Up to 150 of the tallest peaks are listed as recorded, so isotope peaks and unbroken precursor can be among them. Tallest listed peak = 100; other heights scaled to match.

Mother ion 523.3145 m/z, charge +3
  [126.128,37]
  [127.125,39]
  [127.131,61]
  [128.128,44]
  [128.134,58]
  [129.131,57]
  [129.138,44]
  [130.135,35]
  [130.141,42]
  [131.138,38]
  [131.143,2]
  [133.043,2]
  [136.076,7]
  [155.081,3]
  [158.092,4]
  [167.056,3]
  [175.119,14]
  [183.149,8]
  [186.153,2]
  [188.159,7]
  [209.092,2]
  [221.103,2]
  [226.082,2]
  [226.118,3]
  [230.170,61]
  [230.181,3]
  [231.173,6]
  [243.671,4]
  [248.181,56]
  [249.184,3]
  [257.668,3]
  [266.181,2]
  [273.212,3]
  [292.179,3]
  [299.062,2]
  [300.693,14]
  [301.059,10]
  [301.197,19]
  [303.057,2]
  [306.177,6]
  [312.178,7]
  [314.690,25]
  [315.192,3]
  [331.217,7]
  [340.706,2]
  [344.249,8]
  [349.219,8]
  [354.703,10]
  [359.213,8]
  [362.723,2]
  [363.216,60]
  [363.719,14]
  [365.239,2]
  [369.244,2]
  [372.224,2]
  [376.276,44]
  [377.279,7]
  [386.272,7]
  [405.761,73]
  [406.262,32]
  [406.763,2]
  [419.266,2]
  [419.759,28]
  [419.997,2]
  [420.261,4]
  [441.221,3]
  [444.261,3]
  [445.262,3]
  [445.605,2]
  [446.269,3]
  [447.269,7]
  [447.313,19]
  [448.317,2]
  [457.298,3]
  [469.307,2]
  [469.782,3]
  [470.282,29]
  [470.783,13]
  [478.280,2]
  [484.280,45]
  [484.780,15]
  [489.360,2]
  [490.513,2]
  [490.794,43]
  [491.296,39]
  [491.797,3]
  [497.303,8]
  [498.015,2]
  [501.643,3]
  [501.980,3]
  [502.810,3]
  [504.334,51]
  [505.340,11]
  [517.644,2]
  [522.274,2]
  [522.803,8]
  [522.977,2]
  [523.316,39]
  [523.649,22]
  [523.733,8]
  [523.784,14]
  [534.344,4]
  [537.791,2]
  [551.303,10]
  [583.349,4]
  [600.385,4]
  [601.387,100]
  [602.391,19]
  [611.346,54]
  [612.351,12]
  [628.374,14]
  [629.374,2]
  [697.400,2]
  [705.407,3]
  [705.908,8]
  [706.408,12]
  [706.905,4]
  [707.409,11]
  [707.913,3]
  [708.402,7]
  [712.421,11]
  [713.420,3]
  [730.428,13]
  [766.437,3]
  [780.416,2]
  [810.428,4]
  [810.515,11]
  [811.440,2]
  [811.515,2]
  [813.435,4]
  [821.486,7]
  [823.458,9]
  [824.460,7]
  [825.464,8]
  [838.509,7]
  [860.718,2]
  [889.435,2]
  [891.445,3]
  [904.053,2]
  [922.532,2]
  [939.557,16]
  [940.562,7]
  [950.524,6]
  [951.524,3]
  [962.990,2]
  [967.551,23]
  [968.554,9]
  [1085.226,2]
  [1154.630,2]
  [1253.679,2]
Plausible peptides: {"(+229.16)-RQNPLEPGAK(+229.16)": "almost certain, 99%"}
PTMs: a TMT 6/10/11-plex tag on the N-terminus and a TMT 6/10/11-plex tag on K10
Molecular formula: C63[13C]8H120N18[15N]2O19
Calculated mass: 1566.9248 Da
Backbone bonds with an ion: 9 of 9
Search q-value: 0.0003
Source protein: Leukocyte immunoglobulin-like receptor subfamily B member 5 (LILRB5, O75023)
Neutral mass: 1566.922 Da
Order not fixed by the main ion series: none
Labelled peaks: y1 376.276 | y2 447.313 | y3 504.334 | y4 601.387 | y4++ 301.197 | y5 730.428 | b1 386.272 | b2++ 257.668 | b3 628.374 | b3++ 314.690 | b4++ 363.216 | b5 838.509 | b5++ 419.759 | b6 967.551 | b6++ 484.280 | y5-H2O 712.421 | b2-NH3 497.303 | b3-NH3 611.346 | b3-NH3++ 306.177 | b4-NH3 708.402 | b4-NH3++ 354.703 | b5-NH3 821.486 | b6-NH3 950.524 | a5 810.515 | a6 939.557 | parent-NH3+++ 517.644 | parent+++ 523.316 | int(PG) 155.081 | int(PGA) 226.118 | tag ion 230.170 | reporter 126.128 | reporter 127.125 | reporter 127.131 | reporter 128.128 | reporter 128.134 | reporter 129.131 | reporter 129.138 | reporter 130.135 | reporter 130.141 | reporter 131.138 | reporter 131.143 | tag ion iso1 231.173 | b3++ iso1 315.192 | b4++ iso1 363.719 | y1 iso1 377.279 | b5++ iso1 420.261 | y2 iso1 448.317 | b6++ iso1 484.780 | y3 iso1 505.340 | parent+++ iso1 523.649 | y4 iso1 602.391 | b3-NH3 iso1 612.351 | b3 iso1 629.374 | y5-H2O iso1 713.420 | a5 iso1 811.515 | a6 iso1 940.562 | b6-NH3 iso1 951.524 | b6 iso1 968.554

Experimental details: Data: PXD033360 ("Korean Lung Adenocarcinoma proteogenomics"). Organism(s): Homo sapiens. Sample conditions: material: lung tissue; clinical group: never-smoker lung adenocarcinoma without EGFR or ALK alteration; extract: tryptic peptides, high-pH reversed-phase fraction, global proteome; fraction: 20. The enzyme used for digestion was trypsin. Mass spectrometer Q Exactive, fragmentation HCD.